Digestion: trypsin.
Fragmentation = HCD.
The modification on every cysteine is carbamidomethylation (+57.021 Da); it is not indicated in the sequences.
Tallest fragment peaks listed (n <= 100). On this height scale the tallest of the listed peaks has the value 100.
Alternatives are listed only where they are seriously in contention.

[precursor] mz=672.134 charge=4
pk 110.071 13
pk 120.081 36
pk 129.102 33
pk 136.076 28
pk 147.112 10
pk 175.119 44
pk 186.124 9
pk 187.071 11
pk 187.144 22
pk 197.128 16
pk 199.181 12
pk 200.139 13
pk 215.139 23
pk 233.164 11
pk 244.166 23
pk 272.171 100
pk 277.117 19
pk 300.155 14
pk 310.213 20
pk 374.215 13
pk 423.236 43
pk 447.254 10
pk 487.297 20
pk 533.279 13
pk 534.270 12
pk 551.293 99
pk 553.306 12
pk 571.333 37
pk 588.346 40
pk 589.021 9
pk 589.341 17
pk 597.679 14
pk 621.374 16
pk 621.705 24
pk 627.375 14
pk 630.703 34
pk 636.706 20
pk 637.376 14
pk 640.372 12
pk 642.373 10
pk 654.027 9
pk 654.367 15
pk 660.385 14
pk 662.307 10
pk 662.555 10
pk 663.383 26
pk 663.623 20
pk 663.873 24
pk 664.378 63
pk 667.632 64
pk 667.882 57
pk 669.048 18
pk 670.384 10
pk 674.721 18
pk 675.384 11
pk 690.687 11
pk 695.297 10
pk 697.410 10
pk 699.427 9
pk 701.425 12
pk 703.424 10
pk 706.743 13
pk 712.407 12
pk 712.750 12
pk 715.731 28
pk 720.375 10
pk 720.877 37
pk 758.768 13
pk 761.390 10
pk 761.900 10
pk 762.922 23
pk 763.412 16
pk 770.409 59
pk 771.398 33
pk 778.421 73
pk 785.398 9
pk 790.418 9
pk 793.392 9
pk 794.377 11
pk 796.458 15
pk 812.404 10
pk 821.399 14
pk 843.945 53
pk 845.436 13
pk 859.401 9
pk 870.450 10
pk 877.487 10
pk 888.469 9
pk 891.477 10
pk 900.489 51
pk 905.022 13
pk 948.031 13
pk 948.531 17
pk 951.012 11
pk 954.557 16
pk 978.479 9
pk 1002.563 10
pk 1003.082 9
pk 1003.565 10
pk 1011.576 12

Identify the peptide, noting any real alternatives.
EGLIKHILAKREKEYVNIQTFR (confidence 99%)

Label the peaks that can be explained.
immonium H at 110.07 | immonium F at 120.08 | immonium Y at 136.08 | y1+ at 175.12 | b2+ at 187.07 | b3+ at 300.16 | y3+ at 423.24 | y4-H2O+ at 533.28 | y4-NH3+ at 534.27 | y4+ at 551.29 | b16+++ at 636.71 | b6-H2O+ at 660.39 | y5+ at 664.38 | precursor-H2O++++ at 667.63 | precursor-NH3++++ at 667.88 | b17+++ at 674.72 | y17+++ at 715.73 | y6-NH3+ at 761.39 | y6+ at 778.42 | y7+ at 877.49 | y14++ at 891.48 | b15++ at 905.02 | y15++ at 948.03 | y15++ iso1 at 948.53 | b16++ at 954.56 | b17-H2O++ at 1002.56 | b17++ at 1011.58

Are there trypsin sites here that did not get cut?
4 missed: after K5, K10, R11 and K13.